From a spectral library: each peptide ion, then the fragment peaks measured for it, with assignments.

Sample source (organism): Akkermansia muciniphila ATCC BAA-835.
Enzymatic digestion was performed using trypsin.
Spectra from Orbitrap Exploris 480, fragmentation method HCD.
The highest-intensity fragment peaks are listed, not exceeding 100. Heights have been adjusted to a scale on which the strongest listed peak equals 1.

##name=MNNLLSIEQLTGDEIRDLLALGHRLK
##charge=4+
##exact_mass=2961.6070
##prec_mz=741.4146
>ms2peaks
1245.7108, 0.14 <y22^2+>
1189.1670, 0.48 <y21^2+>
1180.1528, 0.05 <y21-18^2+>
1145.6497, 0.17 <y20^2+>
1090.5812, 0.10
1089.1135, 0.69 <y19^2+>
1081.0835, 0.10
1080.6046, 0.17 <y19-17^2+>
1080.1168, 0.10
1071.5919, 0.07
1024.5884, 0.50 <y18^2+>
1016.0741, 0.18 <y18-17^2+>
1015.5730, 0.06 <y18-18^2+>
1011.5331, 0.12
1011.0335, 0.09
975.5162, 0.09
960.5555, 0.62 <y17^2+>
952.0450, 0.09 <y17-17^2+>
932.5020, 0.10
931.9999, 0.07
907.5891, 0.08 <y8>
905.4979, 0.15
905.2382, 0.05
904.0153, 1.00 <y16^2+>
895.5055, 0.09 <y16-17^2+>
895.0029, 0.06 <y16-18^2+>
881.4691, 0.06
874.4865, 0.45
873.9913, 0.11
868.5053, 0.08 <y23^3+>
853.4904, 0.52 <y15^2+>
840.4603, 0.11
839.9694, 0.06
831.7875, 0.07
830.8123, 0.36 <y22^3+>
826.4622, 0.06
825.4731, 0.12
825.1520, 0.07
824.9784, 0.06 <y14^2+>
824.8005, 0.05
815.6791, 0.05
794.5015, 0.17 <y7>
793.1144, 0.40 <y21^3+>
767.4667, 0.13 <y13^2+>
764.0998, 0.14 <y20^3+>
760.4341, 0.08
737.4042, 0.05
726.4048, 0.17 <y19^3+>
723.4653, 0.15 <y6>
720.4039, 0.16
714.7260, 0.06
703.8942, 0.06
703.4337, 0.08
702.9446, 0.06 <y12^2+>
683.3922, 0.07 <y18^3+>
677.7208, 0.12
677.3914, 0.06
655.3292, 0.06 <b6-18>
647.3488, 0.05
611.3941, 0.07
610.3804, 0.27 <y5>
586.3015, 0.09 <b5>
583.3262, 0.05
571.3082, 0.07
569.2637, 0.05
553.3551, 0.05 <y4>
541.2811, 0.08
473.2178, 0.28 <b4>
458.2260, 0.09 <internal-SIEQ>
456.1909, 0.09 <b4-17>
445.2234, 0.19 <a4>
443.2478, 0.06 <internal-LSIE>
428.1935, 0.12
411.1713, 0.08
410.2426, 0.06
397.7531, 0.07 <y7^2+>
371.1929, 0.07 <internal-IEQ>
362.2364, 0.05 <y6^2+>
360.1339, 0.57 <b3>
343.1076, 0.10 <b3-17>
342.1770, 0.16 <internal-NNL>
341.2192, 0.10 <internal-NLL>
330.1655, 0.07 <internal-SIE>
296.1970, 0.09
258.1085, 0.11 <internal-EQ>
246.0907, 0.51 <b2>
243.1331, 0.07 <internal-IE>
240.0979, 0.07 <internal-EQ-18>
229.0943, 0.17 <internal-NN>
229.0646, 0.11 <b2-17>
228.1342, 0.12 <internal-NL>
215.1384, 0.06 <internal-LT>
201.1232, 0.16 <internal-LS>
201.0679, 0.10
200.1398, 0.17 <y3-17^2+>
173.1285, 0.25 <internal-LS-28>
173.0927, 0.06
129.1022, 0.07 <y1-18>
104.0529, 0.43 <imm M>
102.0553, 0.06 <imm E>
Confidence: probable, 90%

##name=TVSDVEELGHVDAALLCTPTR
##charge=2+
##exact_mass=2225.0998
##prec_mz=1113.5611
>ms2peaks
1725.8512, 0.15
1724.8771, 0.16 <y16>
1649.8256, 0.06 <b16>
1595.8215, 0.14 <y15>
1537.7429, 0.08 <b15 iso1>
1536.7386, 0.06 <b15>
1468.7538, 0.08
1468.2061, 0.05
1466.7825, 0.30 <y14>
1449.1161, 0.05
1423.6591, 0.09 <b14>
1366.6965, 0.05
1353.6920, 1.00 <y13>
1352.6238, 0.07 <b13>
1326.0146, 0.05
1325.5558, 0.05
1296.6742, 0.41 <y12>
1281.5991, 0.12 <b12>
1261.5371, 0.05
1210.6167, 0.14
1166.5674, 0.21 <b11>
1161.5889, 0.07
1159.6140, 0.48 <y11>
1108.5117, 0.07
1108.1661, 0.06
1105.0537, 0.41 <p-17^2+>
1104.5641, 0.24 <p-18^2+>
1096.5312, 0.05
1092.0477, 0.13
1091.5337, 0.07
1084.8241, 0.05
1084.5153, 0.08
1067.5005, 0.22 <b10>
1062.5353, 0.07
1060.5458, 0.61 <y10>
1056.5552, 0.05
1052.5443, 0.06
1040.4984, 0.08
1039.5083, 0.13 <a10>
1013.5002, 0.31 <y19^2+>
991.4911, 0.05
970.4836, 0.12
969.9636, 0.07
947.5001, 0.05
945.5229, 0.31 <y9>
930.4393, 0.05 <b9>
912.4649, 0.21 <y17^2+>
874.4785, 0.18 <y8>
873.4144, 0.08 <b8>
862.9410, 0.15 <y16^2+>
855.4118, 0.10 <b8-18>
837.4064, 0.06
804.4373, 0.07
803.4485, 0.17 <y7>
798.4042, 0.09 <y15^2+>
789.4045, 0.06 <y15-18^2+>
760.3317, 0.19 <b7>
756.3417, 0.06
742.3260, 0.17 <b7-18>
738.3552, 0.15
733.8850, 0.09 <y14^2+>
691.3548, 0.06
690.3638, 0.22 <y6>
677.3492, 0.04 <y13^2+>
673.3097, 0.06
648.8359, 0.08 <y12^2+>
643.2587, 0.05
631.2939, 0.12 <b6>
613.2852, 0.11 <b6-18>
577.2753, 0.21 <y5>
574.2484, 0.08
560.2150, 0.10
532.2180, 0.05
502.2545, 0.12 <b5>
484.2430, 0.14 <b5-18>
474.2635, 0.27 <y4>
431.1748, 0.07 <internal-SDVE>
427.1799, 0.08
403.1817, 0.26 <b4>
385.1708, 0.10 <b4-18>
373.2192, 0.20 <y3>
364.1495, 0.07
356.1901, 0.08 <y3-17>
302.1327, 0.08 <internal-VSD>
228.1331, 0.06
217.0809, 0.06
201.1229, 0.17 <b2>
200.1396, 0.21
199.0706, 0.05
183.1133, 0.11 <b2-18>
175.1193, 0.12 <y1>
173.1284, 0.14 <a2>
136.0755, 0.07
129.1021, 0.15
123.8450, 0.11
123.7888, 0.20
123.7763, 0.05
123.7330, 0.10
120.0805, 0.07
110.0711, 0.07 <imm H>
Confidence: confident, 99%

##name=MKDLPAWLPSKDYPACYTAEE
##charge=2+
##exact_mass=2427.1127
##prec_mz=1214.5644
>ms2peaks
1942.8430, 0.06
1941.8778, 0.17 <y17 iso1>
1940.8802, 0.11 <y17>
1772.7937, 0.05 <y15>
1714.8893, 0.04
1586.7019, 0.13 <y14>
1545.7815, 0.17 <b13>
1473.6241, 0.63 <y13>
1456.5990, 0.07 <y13-17>
1455.5997, 0.06 <y13-18>
1382.7151, 0.10 <b12>
1326.5667, 0.14
1310.6138, 0.05
1289.5432, 0.06 <y11>
1206.0645, 0.11 <p-17^2+>
1205.5778, 0.06 <p-18^2+>
1197.5315, 0.19
1179.5061, 0.07
1141.5389, 0.24 <b20^2+ iso1>
1141.0399, 0.13 <b20^2+>
1139.5527, 0.05
1138.5280, 0.06
1132.5237, 0.05 <b20-17^2+>
1127.5117, 0.13
1126.4905, 0.15
1077.5010, 0.11
1077.0134, 0.24
1076.5260, 0.15 <b19^2+>
1068.4854, 0.06
1068.0131, 0.10 <b19-17^2+>
1067.5251, 0.06 <b19-18^2+>
1063.0243, 0.05
1058.5314, 0.12
1046.4114, 0.14 <y9>
1041.5007, 0.20 <b18^2+ iso1>
1041.0078, 0.10 <b18^2+>
1032.4840, 0.09 <b18-17^2+>
1027.4955, 0.08 <y18^2+>
1025.4354, 0.16
990.9792, 0.15 <b17^2+ iso1>
990.4695, 0.07 <b17^2+>
976.4760, 0.08
955.5071, 1.00 <b8>
937.4980, 0.06 <b8-18>
927.5103, 0.16 <a8>
909.4467, 0.08 <b16^2+ iso1>
908.9454, 0.06 <b16^2+>
895.4614, 0.06
883.3495, 0.35 <y8>
862.3731, 0.11
852.4717, 0.09
842.4231, 0.44 <b7>
824.4419, 0.09
814.4343, 0.09 <a7>
759.3818, 0.09
739.3802, 0.05
736.2928, 0.10
729.3423, 0.06
727.3901, 0.05
711.3632, 0.05
704.3583, 0.05
696.3771, 0.07
656.3464, 0.16 <b6>
612.2487, 0.07 <y5>
607.2567, 0.05 <internal-PACYTA>
591.2772, 0.10 <internal-PSKDY>
589.2480, 0.04
585.3069, 0.04 <b5>
583.2877, 0.09
574.3029, 0.05
536.2188, 0.05 <internal-PACYT>
518.2061, 0.06
488.2536, 0.47 <b4>
471.2293, 0.05 <b4-17>
468.2615, 0.16 <internal-LPAW>
465.1969, 0.05 <internal-YTAE>
460.2587, 0.15 <a4>
449.1852, 0.07 <y4>
440.2650, 0.06
435.1692, 0.08 <internal-YPAC>
428.2195, 0.04
421.1542, 0.05
407.1756, 0.05
397.2068, 0.07 <internal-DLPA>
385.2085, 0.50
375.1700, 0.37 <b3>
357.2121, 0.09 <internal-KDL>
357.1604, 0.07 <b3-18>
355.1768, 0.19 <internal-PAW>
348.1393, 0.07 <y3>
313.1870, 0.06 <internal-PSK>
302.1359, 0.06 <internal-TAE>
277.1032, 0.09 <y2>
272.1078, 0.07 <internal-PAC>
260.1430, 0.13 <b2>
259.0928, 0.15 <y2-18>
201.0874, 0.08 <internal-AE>
173.0922, 0.07 <internal-TA>
169.0968, 0.07 <internal-PA>
129.1022, 0.24
Confidence: confident, 99%

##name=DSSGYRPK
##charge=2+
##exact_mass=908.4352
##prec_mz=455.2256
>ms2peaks
891.3047, 0.06
750.3689, 0.09
745.3563, 0.27
733.2957, 0.07
730.8204, 0.36
727.3286, 0.37
721.8105, 0.05
711.4137, 0.06
707.3840, 0.62 <y6>
699.3071, 0.05
689.3732, 0.06 <y6-18>
682.2919, 0.10
673.2969, 0.06
660.2470, 0.15
651.3057, 0.15
650.2971, 0.07
631.3160, 0.44
620.3522, 0.51 <y5>
609.2405, 0.06
600.2532, 0.07
590.2715, 1.00
572.2649, 0.05
567.2418, 0.07
563.3306, 0.12 <y4>
560.2808, 0.17
542.2586, 0.05
533.2410, 0.05
530.2968, 0.06
524.2374, 0.05
510.2039, 0.04
503.2408, 0.19
487.5482, 0.10
464.2275, 0.05 <internal-SGYR>
446.2189, 0.10 <p-18^2+>
438.7079, 0.07
437.2059, 0.33
431.2392, 0.19
420.7109, 0.06
420.1768, 0.25
418.2115, 0.09
416.5536, 0.05
416.2202, 0.05
401.1974, 0.07
400.2243, 0.08
397.7097, 0.13 <y7^2+>
388.7048, 0.05 <y7-18^2+>
384.1815, 0.07
383.2068, 0.07
364.1685, 0.83
356.2053, 0.07
355.1632, 0.39
354.1950, 0.21 <y6^2+>
345.1894, 0.06 <y6-18^2+>
330.6273, 0.05
322.1859, 0.15
318.1289, 0.06
308.1462, 0.40
307.1436, 0.29
304.1776, 0.10
304.1328, 0.04
278.1149, 0.10
272.1077, 0.07
261.0872, 0.05
251.1494, 0.05
251.0847, 0.05
244.1660, 0.26 <y2>
244.1146, 0.07
240.1351, 0.07
240.0976, 0.06
233.0922, 0.10
226.1542, 0.05 <y2-18>
225.0983, 0.05
224.0916, 0.05
212.1417, 0.05
204.1343, 0.58
203.0665, 0.10 <b2>
186.1229, 0.15
186.0867, 0.04
185.0560, 0.06 <b2-18>
175.1188, 0.17
175.0717, 0.34 <a2>
157.1342, 0.17
157.0606, 0.07
147.1128, 0.23 <y1>
147.0587, 0.12
147.0454, 0.04
136.0757, 0.69 <imm Y>
136.0633, 0.05
131.0814, 0.08
130.0859, 0.07 <y1-17>
130.0506, 0.05
130.0321, 0.10
129.1023, 0.80 <y1-18>
129.0656, 0.10
121.0844, 0.04
115.0865, 0.06
112.0395, 0.07
110.0713, 0.74
104.0166, 0.55
101.0710, 0.15
Confidence: confident, 99%